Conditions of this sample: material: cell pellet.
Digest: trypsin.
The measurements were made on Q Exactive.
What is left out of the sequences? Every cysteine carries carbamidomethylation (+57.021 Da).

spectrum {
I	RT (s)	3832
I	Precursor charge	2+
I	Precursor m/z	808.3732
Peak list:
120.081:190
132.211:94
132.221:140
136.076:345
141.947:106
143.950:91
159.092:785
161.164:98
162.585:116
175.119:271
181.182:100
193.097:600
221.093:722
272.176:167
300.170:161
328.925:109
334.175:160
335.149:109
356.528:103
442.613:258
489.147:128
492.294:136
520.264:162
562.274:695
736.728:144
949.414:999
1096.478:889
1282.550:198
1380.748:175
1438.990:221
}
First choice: GYLWFGTNDGGICR - firm, 99%
Chemical formula: C72H102N20O21S
Calculated monoisotopic mass: 1614.7249 Da
Mass error: +4.3 ppm
Matched intensity: 76%
Source protein: diguanylate cyclase (HMPREF9195_00133, A0AA87THM2)
Residues: 542-555
Measured neutral mass: 1614.732 Da
Order not shown by the fragments: G1-Y2, G6-D9, G10-I12
Fragment ions: immonium F at 120.081, immonium Y at 136.076, immonium W at 159.092, y1 at 175.119, a2 at 193.097, b2 at 221.093, internal-LW-CO at 272.176, internal-LW at 300.170, b3 at 334.175, y2 at 335.149, b4 at 520.264, y5 at 562.274, y9 at 949.414, y10 at 1096.478, y11 at 1282.550